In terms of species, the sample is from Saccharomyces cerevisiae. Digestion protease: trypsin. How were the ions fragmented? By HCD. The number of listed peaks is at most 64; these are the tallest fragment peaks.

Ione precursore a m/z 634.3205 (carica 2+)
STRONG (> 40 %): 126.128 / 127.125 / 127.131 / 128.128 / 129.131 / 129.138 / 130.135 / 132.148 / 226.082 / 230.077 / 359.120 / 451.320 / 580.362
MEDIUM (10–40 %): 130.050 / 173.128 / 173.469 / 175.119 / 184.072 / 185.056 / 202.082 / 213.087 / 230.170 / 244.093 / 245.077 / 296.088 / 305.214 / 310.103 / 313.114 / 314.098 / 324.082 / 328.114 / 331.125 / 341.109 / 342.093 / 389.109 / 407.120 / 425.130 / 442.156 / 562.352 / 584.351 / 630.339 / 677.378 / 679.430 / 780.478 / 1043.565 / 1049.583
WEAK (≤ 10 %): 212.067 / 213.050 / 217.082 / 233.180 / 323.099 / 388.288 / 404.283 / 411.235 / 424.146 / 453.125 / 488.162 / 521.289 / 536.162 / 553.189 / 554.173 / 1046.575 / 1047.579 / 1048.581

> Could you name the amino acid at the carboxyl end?
Residue: lysine (K).

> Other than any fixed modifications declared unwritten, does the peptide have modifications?
Yes. Mods: acetylation on the N-terminus and an iTRAQ 8-plex tag on K8.

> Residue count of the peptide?
Number of residues: 8.

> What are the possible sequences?
1) (+42.01)-SNDETVEK(+304.21) - confident, 99%

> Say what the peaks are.
y(1) = 451.320; y(2) = 580.362; y(3) = 679.430; y(4) = 780.478; b(1) = 130.050; b(2) = 244.093; b(3) = 359.120; b(4) = 488.162; y(2)-18 = 562.352; b(2)-18 = 226.082; b(3)-18 = 341.109; b(3)-17 = 342.093; a(3) = 331.125; whole tag = 305.214

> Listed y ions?
y1, y2, y3 and y4.

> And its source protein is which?
Tryptophan--tRNA ligase, cytoplasmic (WRS1, Q12109), residues 2 to 9.

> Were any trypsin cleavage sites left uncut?
Zero.

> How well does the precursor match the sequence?
Compared with the calculated m/z (634.3196), the error amounts to +1.4 ppm.